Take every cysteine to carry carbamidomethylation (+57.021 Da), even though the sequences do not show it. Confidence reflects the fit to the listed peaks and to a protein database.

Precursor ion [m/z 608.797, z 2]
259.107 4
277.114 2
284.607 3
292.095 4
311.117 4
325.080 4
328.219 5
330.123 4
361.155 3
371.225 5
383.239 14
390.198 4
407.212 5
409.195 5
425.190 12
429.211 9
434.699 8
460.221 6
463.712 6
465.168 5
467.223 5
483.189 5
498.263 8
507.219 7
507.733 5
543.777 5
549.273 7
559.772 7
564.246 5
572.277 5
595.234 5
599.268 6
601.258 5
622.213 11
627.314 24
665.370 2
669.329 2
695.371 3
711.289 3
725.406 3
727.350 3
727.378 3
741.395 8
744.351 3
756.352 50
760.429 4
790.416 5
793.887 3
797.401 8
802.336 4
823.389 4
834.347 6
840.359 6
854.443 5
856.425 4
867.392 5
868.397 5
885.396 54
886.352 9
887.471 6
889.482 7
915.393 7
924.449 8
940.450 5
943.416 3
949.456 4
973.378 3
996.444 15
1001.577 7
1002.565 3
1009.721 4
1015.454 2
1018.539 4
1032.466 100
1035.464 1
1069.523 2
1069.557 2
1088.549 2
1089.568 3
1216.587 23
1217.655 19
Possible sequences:
#1 ALFEEEDHVK | confident, 99%
Monoisotopic mass: 1215.5772 Da
Share of listed intensity explained: 46%
Cleavages seen: 6 of 9
Protein match: Coiled-coil domain-containing protein 3 (CCDC3, Q9BQI4)
Matched peaks: y3 at 383.24; y4 at 498.26; y8-18^2 at 507.73; b5-18 at 572.28; y5 at 627.31; y6 at 756.35; b7 at 834.35; y7-18 at 867.39; y7 at 885.40; y8-17 at 1015.45; y8 at 1032.47; p at 1216.59

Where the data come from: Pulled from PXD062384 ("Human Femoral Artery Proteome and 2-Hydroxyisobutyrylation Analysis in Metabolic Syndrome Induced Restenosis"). Sampled organism(s): Homo sapiens. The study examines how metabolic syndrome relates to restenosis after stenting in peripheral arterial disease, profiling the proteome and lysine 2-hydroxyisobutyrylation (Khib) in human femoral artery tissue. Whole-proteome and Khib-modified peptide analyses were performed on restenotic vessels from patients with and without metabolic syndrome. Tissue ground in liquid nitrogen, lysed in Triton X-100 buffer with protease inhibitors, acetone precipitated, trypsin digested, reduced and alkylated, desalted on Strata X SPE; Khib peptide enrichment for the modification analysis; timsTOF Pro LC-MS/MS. The enzyme used for digestion was trypsin. The mass spectrometer was timsTOF Pro. Fragment m/z values are singly charged equivalents where a charge could be assigned, and as recorded otherwise.